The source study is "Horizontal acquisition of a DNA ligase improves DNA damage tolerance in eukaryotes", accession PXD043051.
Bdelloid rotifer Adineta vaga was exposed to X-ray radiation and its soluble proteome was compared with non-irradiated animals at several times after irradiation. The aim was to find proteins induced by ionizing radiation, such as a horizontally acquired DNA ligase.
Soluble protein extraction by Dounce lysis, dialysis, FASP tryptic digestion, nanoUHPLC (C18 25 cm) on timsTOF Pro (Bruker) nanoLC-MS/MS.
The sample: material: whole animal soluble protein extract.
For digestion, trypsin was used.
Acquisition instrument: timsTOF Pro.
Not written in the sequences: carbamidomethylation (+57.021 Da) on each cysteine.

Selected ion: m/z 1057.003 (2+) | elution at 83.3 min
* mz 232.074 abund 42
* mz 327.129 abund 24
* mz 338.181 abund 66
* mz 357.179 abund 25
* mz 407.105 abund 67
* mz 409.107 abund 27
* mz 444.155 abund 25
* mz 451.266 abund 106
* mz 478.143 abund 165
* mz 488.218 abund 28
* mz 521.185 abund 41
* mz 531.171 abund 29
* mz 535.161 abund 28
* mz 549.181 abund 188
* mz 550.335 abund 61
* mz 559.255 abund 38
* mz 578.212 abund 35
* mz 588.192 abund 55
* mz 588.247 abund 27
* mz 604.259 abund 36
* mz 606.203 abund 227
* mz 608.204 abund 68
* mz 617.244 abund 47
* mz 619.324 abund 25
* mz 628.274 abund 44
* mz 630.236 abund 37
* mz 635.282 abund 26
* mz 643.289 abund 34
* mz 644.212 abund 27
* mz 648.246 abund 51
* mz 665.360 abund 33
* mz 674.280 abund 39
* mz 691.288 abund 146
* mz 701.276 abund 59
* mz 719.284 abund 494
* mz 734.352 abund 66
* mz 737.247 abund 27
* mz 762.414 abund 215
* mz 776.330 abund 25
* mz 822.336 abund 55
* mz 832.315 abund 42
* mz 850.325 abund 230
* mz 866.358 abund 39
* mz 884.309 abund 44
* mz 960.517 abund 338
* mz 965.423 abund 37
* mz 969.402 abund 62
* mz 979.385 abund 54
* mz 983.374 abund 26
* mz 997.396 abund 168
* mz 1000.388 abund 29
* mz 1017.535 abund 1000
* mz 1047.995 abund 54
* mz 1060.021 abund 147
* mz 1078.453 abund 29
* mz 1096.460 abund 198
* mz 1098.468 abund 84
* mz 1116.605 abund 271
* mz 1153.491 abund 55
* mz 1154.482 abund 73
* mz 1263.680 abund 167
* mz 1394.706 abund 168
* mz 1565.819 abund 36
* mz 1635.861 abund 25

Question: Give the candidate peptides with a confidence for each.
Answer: ACMDAGIMFVGPTPDVIYR 99%

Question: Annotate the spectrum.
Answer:
ion	m/z
b2	232.074
y2	338.181
int. DAGI	357.179
int. CMD	407.105
y3	451.266
b4	478.143
a5	521.185
b5-18	531.171
b5	549.181
y4	550.335
b6-18	588.192
b6	606.203
y5	665.360
a7	691.288
b7-18	701.276
b7	719.284
y6	762.414
a8	822.336
b8-18	832.315
b8	850.325
y8	960.517
a9	969.402
b9-18	979.385
b9	997.396
y9	1017.535
p-18(2+)	1047.995
b10-18	1078.453
b10	1096.460
y10	1116.605
b11	1153.491
y11	1263.680
y12	1394.706
y15	1635.861

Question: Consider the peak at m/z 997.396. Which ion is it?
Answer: m/z 997.396 is assigned as b9, that is, the first 9 residues (ACMDAGIMF), charge 1+.